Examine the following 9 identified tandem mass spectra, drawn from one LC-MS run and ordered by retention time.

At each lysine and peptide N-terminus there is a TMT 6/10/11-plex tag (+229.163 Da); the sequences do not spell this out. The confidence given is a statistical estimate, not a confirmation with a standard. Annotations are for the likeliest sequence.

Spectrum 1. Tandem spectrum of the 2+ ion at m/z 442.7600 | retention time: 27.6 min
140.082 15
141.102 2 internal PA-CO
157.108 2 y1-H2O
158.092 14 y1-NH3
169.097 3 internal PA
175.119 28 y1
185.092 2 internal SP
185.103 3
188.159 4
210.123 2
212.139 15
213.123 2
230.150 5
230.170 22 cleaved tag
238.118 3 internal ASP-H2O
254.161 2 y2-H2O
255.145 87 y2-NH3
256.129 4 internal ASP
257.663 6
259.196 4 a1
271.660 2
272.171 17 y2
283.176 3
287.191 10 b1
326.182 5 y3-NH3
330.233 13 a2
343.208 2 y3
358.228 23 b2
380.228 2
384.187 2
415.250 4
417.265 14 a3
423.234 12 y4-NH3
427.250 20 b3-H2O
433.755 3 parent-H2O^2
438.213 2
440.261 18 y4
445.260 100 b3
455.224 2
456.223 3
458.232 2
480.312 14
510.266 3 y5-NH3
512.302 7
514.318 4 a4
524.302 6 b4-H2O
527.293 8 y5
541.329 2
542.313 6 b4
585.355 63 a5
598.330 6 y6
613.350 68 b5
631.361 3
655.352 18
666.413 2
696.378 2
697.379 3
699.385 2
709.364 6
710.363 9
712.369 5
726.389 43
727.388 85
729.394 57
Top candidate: GASPAPR
Estimated probability: 0.99
Chemical formula: C35[13C]4H66N11[15N]O11

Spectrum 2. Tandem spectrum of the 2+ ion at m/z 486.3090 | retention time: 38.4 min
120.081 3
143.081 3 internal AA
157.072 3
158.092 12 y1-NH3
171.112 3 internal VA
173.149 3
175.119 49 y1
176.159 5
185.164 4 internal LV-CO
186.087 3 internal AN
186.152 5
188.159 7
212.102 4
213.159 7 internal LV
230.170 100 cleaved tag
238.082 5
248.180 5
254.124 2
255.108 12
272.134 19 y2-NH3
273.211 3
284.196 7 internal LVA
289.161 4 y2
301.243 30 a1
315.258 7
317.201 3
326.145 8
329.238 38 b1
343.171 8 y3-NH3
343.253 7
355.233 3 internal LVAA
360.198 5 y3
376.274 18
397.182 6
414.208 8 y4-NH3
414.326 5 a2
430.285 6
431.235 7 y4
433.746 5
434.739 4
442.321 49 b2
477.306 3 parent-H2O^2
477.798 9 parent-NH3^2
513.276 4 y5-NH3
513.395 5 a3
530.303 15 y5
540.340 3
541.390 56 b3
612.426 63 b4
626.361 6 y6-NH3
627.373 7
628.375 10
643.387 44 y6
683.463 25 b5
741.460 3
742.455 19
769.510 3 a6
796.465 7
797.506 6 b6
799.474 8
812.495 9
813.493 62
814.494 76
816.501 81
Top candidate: VLVAANR
Estimated probability: 0.90
Chemical formula: C40[13C]4H79N12[15N]O11
Taxon: Drosophila melanogaster

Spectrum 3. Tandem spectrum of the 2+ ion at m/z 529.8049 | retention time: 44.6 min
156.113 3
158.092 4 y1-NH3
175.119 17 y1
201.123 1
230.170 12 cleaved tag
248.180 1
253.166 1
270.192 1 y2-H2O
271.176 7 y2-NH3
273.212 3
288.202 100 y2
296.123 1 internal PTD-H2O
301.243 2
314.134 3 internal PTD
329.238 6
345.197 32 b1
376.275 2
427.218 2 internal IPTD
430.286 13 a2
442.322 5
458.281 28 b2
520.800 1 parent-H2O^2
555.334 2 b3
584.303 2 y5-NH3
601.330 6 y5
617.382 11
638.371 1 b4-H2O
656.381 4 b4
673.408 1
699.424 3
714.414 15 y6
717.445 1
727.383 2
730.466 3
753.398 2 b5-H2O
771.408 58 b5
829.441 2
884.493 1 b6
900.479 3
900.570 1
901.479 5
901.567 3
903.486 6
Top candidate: DIPTDLR
Estimated probability: 0.99
Chemical formula: C43[13C]4H80N11[15N]O15
Taxon: Drosophila melanogaster

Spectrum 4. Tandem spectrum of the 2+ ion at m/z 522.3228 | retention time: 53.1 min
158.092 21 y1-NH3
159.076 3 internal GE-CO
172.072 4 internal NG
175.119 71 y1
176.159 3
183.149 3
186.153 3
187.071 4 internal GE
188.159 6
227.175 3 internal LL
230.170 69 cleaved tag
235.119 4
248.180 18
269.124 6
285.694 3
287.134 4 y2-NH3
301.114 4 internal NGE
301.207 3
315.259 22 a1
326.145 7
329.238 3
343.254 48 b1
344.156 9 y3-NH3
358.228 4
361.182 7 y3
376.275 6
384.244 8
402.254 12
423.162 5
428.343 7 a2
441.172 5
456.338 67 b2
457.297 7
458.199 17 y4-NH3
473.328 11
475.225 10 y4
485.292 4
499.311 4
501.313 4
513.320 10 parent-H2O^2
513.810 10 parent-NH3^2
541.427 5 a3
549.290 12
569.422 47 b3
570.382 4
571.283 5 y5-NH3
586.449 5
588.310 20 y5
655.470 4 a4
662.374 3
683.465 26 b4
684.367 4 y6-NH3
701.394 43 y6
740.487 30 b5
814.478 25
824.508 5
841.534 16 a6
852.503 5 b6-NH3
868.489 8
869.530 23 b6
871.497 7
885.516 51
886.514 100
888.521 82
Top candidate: LLLNGER
Estimated probability: 0.99
Chemical formula: C43[13C]4H83N12[15N]O13
Taxon: Drosophila melanogaster

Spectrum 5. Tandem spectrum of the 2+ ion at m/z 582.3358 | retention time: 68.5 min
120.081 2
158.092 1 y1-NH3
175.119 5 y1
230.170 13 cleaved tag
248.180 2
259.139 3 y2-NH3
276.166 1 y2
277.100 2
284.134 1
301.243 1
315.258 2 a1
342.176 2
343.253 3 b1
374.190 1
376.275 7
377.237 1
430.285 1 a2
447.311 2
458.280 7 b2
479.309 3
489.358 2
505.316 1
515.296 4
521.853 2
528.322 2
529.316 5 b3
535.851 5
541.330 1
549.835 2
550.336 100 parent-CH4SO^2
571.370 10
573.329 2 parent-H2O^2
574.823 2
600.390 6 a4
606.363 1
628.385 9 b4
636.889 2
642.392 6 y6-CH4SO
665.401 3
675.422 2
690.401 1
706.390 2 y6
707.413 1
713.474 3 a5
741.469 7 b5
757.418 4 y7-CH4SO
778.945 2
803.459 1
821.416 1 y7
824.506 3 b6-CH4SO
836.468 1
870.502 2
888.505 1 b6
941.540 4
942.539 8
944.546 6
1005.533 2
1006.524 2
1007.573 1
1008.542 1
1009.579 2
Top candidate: LDAVLM[+15.9949]TR
Estimated probability: 0.99
Chemical formula: C47[13C]4H91N12[15N]O15S
Taxon: Drosophila melanogaster

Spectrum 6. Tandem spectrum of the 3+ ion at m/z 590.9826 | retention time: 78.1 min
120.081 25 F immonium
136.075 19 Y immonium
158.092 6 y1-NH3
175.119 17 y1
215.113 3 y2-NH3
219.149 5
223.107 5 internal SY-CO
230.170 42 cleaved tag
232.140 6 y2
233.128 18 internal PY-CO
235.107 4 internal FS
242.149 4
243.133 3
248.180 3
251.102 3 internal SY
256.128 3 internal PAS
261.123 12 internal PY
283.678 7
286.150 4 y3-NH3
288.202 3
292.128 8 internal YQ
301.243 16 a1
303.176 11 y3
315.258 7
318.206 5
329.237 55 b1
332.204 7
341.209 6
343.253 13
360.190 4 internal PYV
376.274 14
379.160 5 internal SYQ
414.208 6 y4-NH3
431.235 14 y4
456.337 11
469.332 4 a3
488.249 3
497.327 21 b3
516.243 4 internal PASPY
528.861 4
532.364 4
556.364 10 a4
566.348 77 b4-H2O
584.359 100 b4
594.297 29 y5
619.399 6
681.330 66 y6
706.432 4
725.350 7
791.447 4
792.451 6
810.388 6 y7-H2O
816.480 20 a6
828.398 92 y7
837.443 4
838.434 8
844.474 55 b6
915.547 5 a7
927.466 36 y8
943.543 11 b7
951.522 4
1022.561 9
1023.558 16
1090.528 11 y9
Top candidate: VPASPYVFSYQAGR
Estimated probability: 0.99
Chemical formula: C80[13C]4H124N19[15N]O22
Taxon: Drosophila melanogaster

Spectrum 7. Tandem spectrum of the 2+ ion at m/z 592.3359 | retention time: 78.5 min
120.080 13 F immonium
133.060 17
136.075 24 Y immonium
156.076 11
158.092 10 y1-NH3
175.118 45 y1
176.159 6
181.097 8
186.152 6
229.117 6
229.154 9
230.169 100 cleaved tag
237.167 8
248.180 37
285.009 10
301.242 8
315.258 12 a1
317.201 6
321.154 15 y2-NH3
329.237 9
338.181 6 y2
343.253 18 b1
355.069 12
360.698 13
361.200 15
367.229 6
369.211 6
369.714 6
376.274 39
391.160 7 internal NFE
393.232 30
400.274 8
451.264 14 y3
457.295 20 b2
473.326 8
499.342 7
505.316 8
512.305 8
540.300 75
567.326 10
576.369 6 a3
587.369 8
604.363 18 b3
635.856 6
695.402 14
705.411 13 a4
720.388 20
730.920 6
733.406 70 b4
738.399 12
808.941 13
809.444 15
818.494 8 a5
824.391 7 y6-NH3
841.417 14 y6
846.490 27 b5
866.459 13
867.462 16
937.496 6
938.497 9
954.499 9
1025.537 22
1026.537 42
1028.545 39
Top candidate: LNFEIYR
Estimated probability: 0.99
Chemical formula: C53[13C]4H87N12[15N]O14
Taxon: Drosophila melanogaster

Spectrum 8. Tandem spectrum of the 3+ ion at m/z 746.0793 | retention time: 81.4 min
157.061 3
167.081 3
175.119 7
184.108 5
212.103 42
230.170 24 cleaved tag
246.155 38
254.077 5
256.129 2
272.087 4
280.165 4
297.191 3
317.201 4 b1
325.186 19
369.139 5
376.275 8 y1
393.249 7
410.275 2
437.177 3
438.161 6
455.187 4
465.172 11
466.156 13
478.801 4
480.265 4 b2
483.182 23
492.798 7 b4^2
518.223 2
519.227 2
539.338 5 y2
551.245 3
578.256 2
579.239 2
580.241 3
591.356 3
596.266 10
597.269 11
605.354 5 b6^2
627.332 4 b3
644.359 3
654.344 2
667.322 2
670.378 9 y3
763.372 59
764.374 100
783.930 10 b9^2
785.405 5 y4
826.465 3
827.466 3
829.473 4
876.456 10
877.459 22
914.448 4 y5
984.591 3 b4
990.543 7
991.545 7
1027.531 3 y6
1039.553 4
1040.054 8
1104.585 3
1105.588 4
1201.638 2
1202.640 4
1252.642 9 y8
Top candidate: SYFKPQLEDMYK
Estimated probability: 0.90
Chemical formula: C96[13C]12H165N18[15N]3O27S

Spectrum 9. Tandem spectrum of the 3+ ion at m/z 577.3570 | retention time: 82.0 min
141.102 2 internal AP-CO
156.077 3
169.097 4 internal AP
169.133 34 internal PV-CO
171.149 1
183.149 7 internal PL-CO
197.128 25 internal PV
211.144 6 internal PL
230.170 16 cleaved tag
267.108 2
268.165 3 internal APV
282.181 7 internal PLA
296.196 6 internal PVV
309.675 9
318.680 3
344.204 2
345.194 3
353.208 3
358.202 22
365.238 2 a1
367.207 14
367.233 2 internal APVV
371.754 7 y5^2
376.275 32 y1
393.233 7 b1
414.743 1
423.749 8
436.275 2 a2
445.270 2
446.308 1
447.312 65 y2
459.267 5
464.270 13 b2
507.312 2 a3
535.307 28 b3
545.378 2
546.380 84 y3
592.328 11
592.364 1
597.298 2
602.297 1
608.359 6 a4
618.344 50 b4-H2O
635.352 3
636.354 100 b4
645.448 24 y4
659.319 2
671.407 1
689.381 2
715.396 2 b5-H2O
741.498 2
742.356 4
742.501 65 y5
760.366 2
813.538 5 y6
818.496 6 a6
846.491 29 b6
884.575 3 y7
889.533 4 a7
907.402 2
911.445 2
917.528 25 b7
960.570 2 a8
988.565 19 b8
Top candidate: YAATPLAAPVVAK
Estimated probability: 0.99
Chemical formula: C76[13C]8H138N16[15N]2O20

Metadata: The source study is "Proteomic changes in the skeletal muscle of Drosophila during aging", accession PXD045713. The sample was taken from Drosophila melanogaster. Thoraces (50 per sample) homogenised in 8 M urea, LysC/trypsin digestion, TMT 10-plex labelling, pooled, basic pH reverse-phase fractionation, acidic pH C18 nanoLC-MS/MS on Orbitrap Fusion, data-dependent HCD. Recorded for this sample: run type: fraction series; strain: w1118; material: thorax (skeletal muscle), male; mixed conditions: age 1 week and 8 weeks; fraction: 5. The proteins were cleaved with trypsin. MS/MS on Orbitrap Fusion, fragmentation by HCD.